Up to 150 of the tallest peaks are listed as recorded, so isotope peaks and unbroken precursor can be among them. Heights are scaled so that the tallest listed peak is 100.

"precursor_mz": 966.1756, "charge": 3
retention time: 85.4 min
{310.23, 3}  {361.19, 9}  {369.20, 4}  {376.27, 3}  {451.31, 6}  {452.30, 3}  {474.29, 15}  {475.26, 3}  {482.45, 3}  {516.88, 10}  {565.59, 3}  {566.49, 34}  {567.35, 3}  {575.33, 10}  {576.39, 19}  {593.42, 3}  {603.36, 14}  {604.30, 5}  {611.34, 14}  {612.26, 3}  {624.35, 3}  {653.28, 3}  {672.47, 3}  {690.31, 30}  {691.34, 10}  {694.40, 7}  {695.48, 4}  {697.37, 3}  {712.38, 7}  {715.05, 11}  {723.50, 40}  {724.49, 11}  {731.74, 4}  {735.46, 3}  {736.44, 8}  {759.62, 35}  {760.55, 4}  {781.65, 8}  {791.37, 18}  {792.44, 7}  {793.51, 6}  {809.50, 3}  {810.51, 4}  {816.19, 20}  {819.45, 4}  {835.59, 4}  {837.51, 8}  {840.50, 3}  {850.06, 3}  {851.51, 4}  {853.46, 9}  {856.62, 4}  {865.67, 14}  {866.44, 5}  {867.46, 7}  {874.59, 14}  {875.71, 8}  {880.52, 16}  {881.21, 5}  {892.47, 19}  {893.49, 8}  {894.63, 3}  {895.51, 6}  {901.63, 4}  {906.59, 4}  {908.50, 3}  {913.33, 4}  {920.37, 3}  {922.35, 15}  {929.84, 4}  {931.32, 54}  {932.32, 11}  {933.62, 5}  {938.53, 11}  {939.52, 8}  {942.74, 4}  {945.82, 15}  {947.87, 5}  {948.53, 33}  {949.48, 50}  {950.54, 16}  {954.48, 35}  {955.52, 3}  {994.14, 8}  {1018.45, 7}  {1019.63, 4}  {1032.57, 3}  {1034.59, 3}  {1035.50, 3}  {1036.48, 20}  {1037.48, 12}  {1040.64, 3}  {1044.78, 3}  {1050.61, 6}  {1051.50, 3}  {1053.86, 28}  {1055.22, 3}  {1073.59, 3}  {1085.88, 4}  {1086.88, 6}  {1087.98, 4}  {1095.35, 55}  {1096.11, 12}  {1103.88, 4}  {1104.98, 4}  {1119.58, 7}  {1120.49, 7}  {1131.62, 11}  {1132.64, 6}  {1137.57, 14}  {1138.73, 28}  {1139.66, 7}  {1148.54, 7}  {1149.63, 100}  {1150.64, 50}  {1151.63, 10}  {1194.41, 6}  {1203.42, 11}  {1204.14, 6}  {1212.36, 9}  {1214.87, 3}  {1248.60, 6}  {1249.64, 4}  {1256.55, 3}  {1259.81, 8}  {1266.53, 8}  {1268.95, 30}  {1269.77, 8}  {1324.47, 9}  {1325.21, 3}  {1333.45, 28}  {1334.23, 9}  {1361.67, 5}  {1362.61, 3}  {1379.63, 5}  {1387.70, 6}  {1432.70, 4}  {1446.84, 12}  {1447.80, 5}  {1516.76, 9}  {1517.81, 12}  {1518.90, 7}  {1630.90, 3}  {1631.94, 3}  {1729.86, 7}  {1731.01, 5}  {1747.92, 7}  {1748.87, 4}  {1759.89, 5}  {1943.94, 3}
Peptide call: [TMTpro]-ATVFPETVPSLALETSGTTSELEGR
Certainty: very high, 99%
Modifications: a TMTpro tag on the N-terminus | Molecular formula: C120[13C]7H207N29[15N]2O45 | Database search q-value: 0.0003 | From protein: Bridge-like lipid transfer protein family member 2 (BLTP2, Q14667) | Location: 694-718 | Observed mass: 2895.505 Da | Order taken from the database: T2-V3, P5-T7, P9-L11, S16-G17, G24-R25
Ion assignments: y3 at 361.19 | b1 at 376.27 | y4 at 474.29 | b8^2 at 575.33 | b3 at 576.39 | y5 at 603.36 | y5 iso1 at 604.30 | y6 at 690.31 | y6 iso1 at 691.34 | b4 at 723.50 | b4 iso1 at 724.49 | b12^2 at 759.62 | y7 at 791.37 | b13^2 at 816.19 | y17-H2O^2 at 865.67 | y17^2 at 874.59 | b14^2 at 880.52 | y8 at 892.47 | y8 iso1 at 893.49 | b15^2 at 931.32 | y9 or b6 at 949.48 | y10-H2O at 1018.45 | y10-H2O iso1 at 1019.63 | b7-H2O at 1032.57 | y10 at 1036.48 | y10 iso1 at 1037.48 | b7 at 1050.61 | b7 iso1 at 1051.50 | b18^2 at 1053.86 | b19-H2O^2 at 1095.35 | y11-NH3 at 1120.49 | b8-H2O at 1131.62 | b8-H2O iso1 at 1132.64 | y11 at 1137.57 | b20-H2O^2 at 1138.73 | b8 at 1149.63 | b8 iso1 at 1150.64 | b21-H2O^2 at 1203.42 | b21^2 at 1212.36 | y12-H2O at 1248.60 | y12-H2O iso1 at 1249.64 | b22-H2O^2 at 1259.81 | y12 at 1266.53 | b22^2 at 1268.95 | b23-H2O^2 at 1324.47 | b23^2 at 1333.45 | y13 at 1379.63 | y14-H2O at 1432.70 | b11 at 1446.84 | b11 iso1 at 1447.80 | b12 at 1517.81 | b12 iso1 at 1518.90 | b13 at 1630.90 | b13 iso1 at 1631.94 | y17-H2O at 1729.86 | y17-H2O iso1 at 1731.01 | y17 at 1747.92 | y17 iso1 at 1748.87 | b14 at 1759.89

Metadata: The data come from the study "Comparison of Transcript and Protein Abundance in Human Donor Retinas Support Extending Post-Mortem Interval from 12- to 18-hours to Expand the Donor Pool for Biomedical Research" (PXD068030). Material from Homo sapiens was analysed. Experimental condition: material: retina (macular punch inferior to fovea); mixed in multiplex: post-mortem interval 12 h and 18 h, 7 donors; fraction: high pH fraction 23% acetonitrile. Protease for the digest: trypsin. Fragmentation was carried out by CID, with Orbitrap Eclipse as the instrument. Fragment masses are of low resolution, good to about 0.5 m/z.